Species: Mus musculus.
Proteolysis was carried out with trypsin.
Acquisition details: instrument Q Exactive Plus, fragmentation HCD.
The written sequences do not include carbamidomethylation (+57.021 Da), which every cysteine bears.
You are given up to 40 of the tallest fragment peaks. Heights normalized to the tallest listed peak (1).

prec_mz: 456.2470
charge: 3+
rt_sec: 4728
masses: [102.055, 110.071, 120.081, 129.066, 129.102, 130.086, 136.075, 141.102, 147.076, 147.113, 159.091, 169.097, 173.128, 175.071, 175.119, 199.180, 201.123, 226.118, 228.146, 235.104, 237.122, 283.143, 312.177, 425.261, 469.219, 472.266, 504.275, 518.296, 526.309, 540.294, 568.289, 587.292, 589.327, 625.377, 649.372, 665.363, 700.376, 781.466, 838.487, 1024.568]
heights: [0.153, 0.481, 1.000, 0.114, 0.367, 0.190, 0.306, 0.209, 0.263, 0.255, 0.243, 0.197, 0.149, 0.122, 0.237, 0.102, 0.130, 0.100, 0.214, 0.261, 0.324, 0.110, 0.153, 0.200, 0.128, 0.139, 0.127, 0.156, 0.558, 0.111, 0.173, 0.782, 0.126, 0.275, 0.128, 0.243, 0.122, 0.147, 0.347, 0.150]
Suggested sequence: SSPAWGGVVTLHR
ID confidence: 99%
Competing matches: nothing close
Mods: none
Backbone bonds with an ion: 9 of 12
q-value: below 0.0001
Peak identities:
526.31: y4
110.07: imm. H
838.49: y8
625.38: y5
147.08: a2
159.09: imm. W
175.12: y1
425.26: y3
568.29: internal PAWGGV
312.18: y2
1024.57: y9
781.47: y7
469.22: internal PAWGG
504.28: y9-NH3++
175.07: b2
Probably mixed in: RAPFDLFENKK, 3+, precursor 455.58. Ions: y1 147.11, b2 228.15, b4 472.27, y4 518.30, b5 587.29, y5 665.36, b6 700.38